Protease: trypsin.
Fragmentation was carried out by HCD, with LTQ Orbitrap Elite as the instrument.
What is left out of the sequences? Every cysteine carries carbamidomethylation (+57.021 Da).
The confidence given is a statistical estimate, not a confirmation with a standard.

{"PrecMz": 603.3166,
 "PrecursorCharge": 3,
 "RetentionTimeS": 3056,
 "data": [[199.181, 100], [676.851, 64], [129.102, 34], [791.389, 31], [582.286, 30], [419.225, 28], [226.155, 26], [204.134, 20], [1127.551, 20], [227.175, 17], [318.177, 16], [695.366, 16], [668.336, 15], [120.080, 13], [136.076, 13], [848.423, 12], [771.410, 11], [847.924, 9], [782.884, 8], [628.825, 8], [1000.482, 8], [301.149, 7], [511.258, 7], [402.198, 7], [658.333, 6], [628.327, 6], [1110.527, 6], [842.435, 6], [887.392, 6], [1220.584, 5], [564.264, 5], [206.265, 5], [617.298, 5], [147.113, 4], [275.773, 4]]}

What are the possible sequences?
IIGGDPKGNNFLYTNGK
ID confidence: very high

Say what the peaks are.
  120.08 imm F
  129.10 y1-H2O
  136.08 imm Y
  147.11 y1
  199.18 a2
  204.13 y2
  226.16 internal PK
  227.18 b2
  301.15 y3-NH3
  318.18 y3
  402.20 y4-NH3
  419.23 y4
  582.29 y5
  628.33 y11++
  628.83 y11++ iso1
  658.33 internal PKGNNF
  668.34 y12-NH3++
  676.85 y12++
  695.37 y6
  782.88 y15-NH3++
  791.39 y15++
  842.44 y7
  847.92 y16++
  848.42 y16++ iso1
  1110.53 y10-NH3
  1127.55 y10

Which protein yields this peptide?
WD repeat-containing protein 1 (WDR1, O75083), residues 22 to 38.

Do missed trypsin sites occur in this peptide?
Yes, 1; the enzyme did not cut after K7.

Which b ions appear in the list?
b2.

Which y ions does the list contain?
y1, y2, y3, y4, y5, y6, y7, y10, y11, y12, y15 and y16.